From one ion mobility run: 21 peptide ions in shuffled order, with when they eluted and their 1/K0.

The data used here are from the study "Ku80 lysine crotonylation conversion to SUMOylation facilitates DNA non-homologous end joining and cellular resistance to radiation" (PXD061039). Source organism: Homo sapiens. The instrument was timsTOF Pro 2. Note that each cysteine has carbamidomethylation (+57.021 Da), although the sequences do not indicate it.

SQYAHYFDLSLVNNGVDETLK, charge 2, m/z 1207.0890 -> 1/K0 1.322, RT 63.2 min
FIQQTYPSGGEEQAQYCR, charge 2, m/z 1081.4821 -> 1/K0 1.188, RT 23.0 min
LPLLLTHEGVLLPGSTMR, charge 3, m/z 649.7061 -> 1/K0 0.852, RT 65.3 min
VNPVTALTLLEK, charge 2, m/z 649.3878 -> 1/K0 0.947, RT 64.5 min
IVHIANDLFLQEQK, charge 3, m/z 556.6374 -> 1/K0 0.798, RT 41.5 min
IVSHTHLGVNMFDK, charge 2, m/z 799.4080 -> 1/K0 1.084, RT 22.6 min
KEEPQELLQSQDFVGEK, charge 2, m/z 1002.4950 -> 1/K0 1.164, RT 36.0 min
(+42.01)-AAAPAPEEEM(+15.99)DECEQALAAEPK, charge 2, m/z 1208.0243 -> 1/K0 1.301, RT 42.8 min
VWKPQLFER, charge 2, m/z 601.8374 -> 1/K0 0.946, RT 30.3 min
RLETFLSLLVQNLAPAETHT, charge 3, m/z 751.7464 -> 1/K0 0.932, RT 85.0 min
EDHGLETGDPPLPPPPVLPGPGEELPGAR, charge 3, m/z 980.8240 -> 1/K0 1.015, RT 64.6 min
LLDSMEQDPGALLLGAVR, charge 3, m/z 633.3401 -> 1/K0 0.934, RT 77.5 min
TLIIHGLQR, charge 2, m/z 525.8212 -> 1/K0 0.909, RT 23.7 min
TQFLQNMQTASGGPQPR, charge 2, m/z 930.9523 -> 1/K0 1.125, RT 29.5 min
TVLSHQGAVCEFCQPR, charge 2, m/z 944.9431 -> 1/K0 1.134, RT 20.3 min
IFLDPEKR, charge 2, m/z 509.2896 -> 1/K0 0.891, RT 16.2 min
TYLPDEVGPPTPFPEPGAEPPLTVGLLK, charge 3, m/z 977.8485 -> 1/K0 1.011, RT 81.2 min
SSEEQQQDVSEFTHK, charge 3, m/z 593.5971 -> 1/K0 0.840, RT 9.9 min
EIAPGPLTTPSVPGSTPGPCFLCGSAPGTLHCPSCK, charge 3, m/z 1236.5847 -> 1/K0 1.124, RT 60.9 min
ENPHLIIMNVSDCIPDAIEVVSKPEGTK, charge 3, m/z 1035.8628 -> 1/K0 1.240, RT 71.3 min
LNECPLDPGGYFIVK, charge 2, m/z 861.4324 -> 1/K0 1.100, RT 61.4 min